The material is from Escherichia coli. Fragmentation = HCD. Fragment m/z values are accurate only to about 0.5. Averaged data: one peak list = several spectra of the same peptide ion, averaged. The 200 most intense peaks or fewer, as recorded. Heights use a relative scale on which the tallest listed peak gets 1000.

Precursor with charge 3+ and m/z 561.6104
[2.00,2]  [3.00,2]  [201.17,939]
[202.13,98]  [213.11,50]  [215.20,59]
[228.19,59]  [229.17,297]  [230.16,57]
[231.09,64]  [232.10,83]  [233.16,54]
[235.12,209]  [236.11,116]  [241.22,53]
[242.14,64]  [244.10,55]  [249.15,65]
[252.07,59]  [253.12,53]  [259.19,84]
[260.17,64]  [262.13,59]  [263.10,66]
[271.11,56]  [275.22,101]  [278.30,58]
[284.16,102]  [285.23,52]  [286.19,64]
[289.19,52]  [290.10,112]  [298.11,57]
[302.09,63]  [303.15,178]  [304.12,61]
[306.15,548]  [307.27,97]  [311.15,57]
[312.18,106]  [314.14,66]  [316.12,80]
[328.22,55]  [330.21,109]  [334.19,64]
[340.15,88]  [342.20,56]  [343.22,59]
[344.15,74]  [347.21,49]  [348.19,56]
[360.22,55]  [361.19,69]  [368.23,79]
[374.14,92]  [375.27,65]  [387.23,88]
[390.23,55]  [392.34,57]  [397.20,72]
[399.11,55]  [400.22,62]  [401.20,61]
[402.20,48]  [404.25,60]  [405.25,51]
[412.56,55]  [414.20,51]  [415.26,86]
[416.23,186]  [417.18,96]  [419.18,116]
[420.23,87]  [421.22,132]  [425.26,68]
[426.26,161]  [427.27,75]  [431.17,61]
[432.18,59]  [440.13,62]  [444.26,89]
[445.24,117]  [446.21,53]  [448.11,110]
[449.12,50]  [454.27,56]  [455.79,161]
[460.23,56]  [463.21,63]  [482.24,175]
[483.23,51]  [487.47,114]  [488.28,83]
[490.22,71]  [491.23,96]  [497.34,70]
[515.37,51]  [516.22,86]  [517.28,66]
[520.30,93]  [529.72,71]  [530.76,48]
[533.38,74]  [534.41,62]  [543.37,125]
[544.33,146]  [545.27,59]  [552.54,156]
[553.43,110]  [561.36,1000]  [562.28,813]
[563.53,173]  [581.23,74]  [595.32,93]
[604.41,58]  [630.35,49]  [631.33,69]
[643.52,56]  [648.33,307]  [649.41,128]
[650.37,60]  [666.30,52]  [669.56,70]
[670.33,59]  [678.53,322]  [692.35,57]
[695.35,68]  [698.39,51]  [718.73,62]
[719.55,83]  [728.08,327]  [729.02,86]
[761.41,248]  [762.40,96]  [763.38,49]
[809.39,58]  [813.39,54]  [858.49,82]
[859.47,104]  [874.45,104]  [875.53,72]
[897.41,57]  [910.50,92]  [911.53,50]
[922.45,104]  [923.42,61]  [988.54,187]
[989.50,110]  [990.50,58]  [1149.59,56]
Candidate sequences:
1. DLVN[Deamidated]DHNIIQVDMR (confidence 85%)
2. DLVNDHN[Deamidated]IIQVDMR (confidence 15%)
Theoretical neutral mass: 1681.8094 Da
Cleavages seen: 9 of 13
Species: Escherichia coli
Stretches of unproven order: D1-L2, N4-H6, M13-R14
Fragment annotation (top candidate):
306.15,y2+
421.22,y3+
520.30,y4+
648.33,y5+
761.41,y6+
874.45,y7+
988.54,y8+
678.53,y11++
728.08,y12++
229.17,b2+
328.22,b3+
695.35,b6+
809.39,b7+
922.45,b8+
289.19,y2-NH3+
630.35,y5-H2O+
425.26,b4-H2O+
201.17,a2+
415.26,a4+
649.41,y5+ M+1
762.40,y6+ M+1
875.53,y7+ M+1
923.42,b8+ M+1
989.50,y8+ M+1